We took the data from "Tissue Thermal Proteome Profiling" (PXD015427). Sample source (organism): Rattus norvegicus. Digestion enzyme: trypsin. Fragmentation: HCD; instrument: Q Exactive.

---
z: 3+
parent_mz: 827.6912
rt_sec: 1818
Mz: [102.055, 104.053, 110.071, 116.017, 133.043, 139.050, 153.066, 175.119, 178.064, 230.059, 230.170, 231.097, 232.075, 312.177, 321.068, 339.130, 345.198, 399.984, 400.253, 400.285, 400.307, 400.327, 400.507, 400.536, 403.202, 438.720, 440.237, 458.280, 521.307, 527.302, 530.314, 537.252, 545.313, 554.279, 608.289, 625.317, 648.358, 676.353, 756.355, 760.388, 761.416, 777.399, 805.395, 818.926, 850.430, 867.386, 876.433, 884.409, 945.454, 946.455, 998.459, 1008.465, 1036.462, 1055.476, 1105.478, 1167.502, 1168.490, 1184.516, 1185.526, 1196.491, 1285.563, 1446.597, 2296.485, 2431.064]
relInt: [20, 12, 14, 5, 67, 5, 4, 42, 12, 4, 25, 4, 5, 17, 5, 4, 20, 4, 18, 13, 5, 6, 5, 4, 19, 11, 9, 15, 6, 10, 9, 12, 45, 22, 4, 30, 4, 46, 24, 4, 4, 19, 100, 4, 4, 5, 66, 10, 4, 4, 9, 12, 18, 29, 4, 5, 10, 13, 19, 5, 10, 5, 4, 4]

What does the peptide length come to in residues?
Number of residues: 19.

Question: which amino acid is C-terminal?
The residue is arginine (R).

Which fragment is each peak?
y1 = 175.12, y2 = 312.18, y3 = 440.24, y4 = 554.28, y5 = 625.32, y6 = 756.36, y7 = 884.41, y8 = 998.46, y9 = 1055.48, y10 = 1184.52, y11 = 1285.56, b1 = 345.20, b2 = 458.28, b3 = 545.31, b4 = 676.35, b5 = 805.40, b6 = 876.43, b7 = 1036.46, b8 = 1196.49, y4-NH3 = 537.25, y5-NH3 = 608.29, y7-NH3 = 867.39, y10-NH3 = 1167.50, b3-H2O = 527.30, a4 = 648.36, a5 = 777.40, a7 = 1008.47, internal-TE = 231.10, internal-AC(+57.02) = 232.08, internal-C(+57.02)C(+57.02) = 321.07, imm. E = 102.06, imm. M = 104.05, imm. H = 110.07, imm. C(cam) = 133.04, intact tag = 230.17

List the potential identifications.
(+229.16)-DISMEAC(+57.02)C(+57.02)TEGNQMANQHR - near certain